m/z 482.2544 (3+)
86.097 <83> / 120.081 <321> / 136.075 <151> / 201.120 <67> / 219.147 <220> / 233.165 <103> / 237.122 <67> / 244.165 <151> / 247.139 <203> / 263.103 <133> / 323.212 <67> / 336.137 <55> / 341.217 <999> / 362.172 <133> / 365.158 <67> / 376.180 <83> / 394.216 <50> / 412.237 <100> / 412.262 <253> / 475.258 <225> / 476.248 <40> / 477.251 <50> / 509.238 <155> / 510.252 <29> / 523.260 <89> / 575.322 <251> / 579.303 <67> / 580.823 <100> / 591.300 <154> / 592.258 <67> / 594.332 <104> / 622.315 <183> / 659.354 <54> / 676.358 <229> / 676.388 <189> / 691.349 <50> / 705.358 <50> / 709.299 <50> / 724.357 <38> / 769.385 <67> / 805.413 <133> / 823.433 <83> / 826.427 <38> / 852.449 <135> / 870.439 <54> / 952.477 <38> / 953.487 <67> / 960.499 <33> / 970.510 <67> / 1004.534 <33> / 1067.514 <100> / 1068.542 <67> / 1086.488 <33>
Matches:
- VFLDFFTYAPPK - 99%
Modifications: none
Theoretical neutral mass: 1443.7438 Da
Source protein: Pumilio homolog 3 (PUM3, Q15397)
Species: Homo sapiens
Residues the ladder does not order: V1-D4, P11-K12
Ion assignments:
immonium L/I	86.097
immonium F	120.081
immonium Y	136.075
a2	219.147
y2	244.165
int(DF)	263.103
y3	341.217
y4	412.262
b4	475.258
precursor-H2O^3	476.248
y8-NH3^2	477.251
y5	575.322
y10-NH3^2	591.300
b5	622.315
y6	676.358
b6	769.385
y7-H2O	805.413
y7	823.433
b7	870.439
y8-H2O	952.477
y8-NH3	953.487
y8	970.510
y9-H2O	1067.514

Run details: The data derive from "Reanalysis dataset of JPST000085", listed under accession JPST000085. Biological source: Homo sapiens. Experimental condition: strain: 585A1 induced pluripotent stem cell line; material: cells. The peptides result from digestion with trypsin. MS instrument: TripleTOF 5600.